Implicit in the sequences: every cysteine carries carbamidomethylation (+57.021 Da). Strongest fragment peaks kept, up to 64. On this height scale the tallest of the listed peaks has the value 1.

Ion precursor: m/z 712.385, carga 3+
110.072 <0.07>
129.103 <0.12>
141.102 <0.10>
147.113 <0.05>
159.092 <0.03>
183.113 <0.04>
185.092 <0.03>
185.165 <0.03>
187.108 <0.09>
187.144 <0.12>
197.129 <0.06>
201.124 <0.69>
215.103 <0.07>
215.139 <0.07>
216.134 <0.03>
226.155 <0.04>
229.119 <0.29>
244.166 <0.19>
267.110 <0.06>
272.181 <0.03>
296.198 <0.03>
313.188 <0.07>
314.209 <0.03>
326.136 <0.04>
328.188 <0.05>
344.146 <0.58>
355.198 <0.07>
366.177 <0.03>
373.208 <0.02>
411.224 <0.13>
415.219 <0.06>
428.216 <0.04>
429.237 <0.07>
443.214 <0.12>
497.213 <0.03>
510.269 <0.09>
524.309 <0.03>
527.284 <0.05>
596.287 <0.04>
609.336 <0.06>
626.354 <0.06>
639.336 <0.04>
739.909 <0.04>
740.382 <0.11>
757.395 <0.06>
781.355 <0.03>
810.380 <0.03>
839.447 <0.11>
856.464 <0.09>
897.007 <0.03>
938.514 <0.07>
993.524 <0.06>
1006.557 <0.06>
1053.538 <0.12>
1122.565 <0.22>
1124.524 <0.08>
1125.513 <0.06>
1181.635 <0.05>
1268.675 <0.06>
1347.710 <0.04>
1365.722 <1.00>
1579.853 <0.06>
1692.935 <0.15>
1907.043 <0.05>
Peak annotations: y1 +K at 147.113, y2 +P at 244.166, y3 +E at 373.208, y3++ at 187.108, y4 +H at 510.269, y5 +V at 609.336, y6 +M at 740.382, y7 +V at 839.447, y8 +V at 938.514, y9 +D at 1053.538, y10 +K at 1181.635, y11 +S at 1268.675, y12 +P at 1365.722, y13++ +I at 739.909, y14 +T at 1579.853, y15 +I at 1692.935, y17 +DV at 1907.043, b2 +DL at 229.119, b3 +D at 344.146, b4 +V at 443.214, y1-H2O at 129.103, y2-H2O at 226.155, y3-H2O at 355.198, y7-H2O++ at 411.224, y12-H2O at 1347.710, b3-H2O at 326.136, b6-H2O at 639.336, a2 at 201.124, a4 at 415.219, int PS at 185.092, int IT-CO at 187.144, int IT-H2O at 197.129, int DV at 215.103, int IT at 215.139, int SK at 216.134, int HE at 267.110, int VIT-H2O at 296.198, int PSK at 313.188, int VIT at 314.209, int LDV at 328.188, int VHE at 366.177, int PSKD at 428.216, int DVIT at 429.237, int PSKDV at 527.284, int PSKDVV at 626.354, immonium H at 110.072
Suggested sequence: DLDVITIPSKDVVMVHEPK (0.99)
Modified residues: none | Chemical formula: C95H159N23O30S | Theoretical neutral mass: 2134.1344 Da | Backbone bonds with an ion: 17 of 18 | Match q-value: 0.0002

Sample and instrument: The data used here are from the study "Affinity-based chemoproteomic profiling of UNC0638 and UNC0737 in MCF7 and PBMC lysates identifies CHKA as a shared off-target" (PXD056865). Sample organism: Homo sapiens. Sample details: strain: MCF7; material: whole cell lysate; extract: affinity pull-down on immobilised UNC0965 (biotinylated UNC0638). The proteins underwent trypsin digestion. The instrument in this experiment was Q Exactive. Where isotope peaks gave a fragment's charge, it was converted to its singly charged m/z.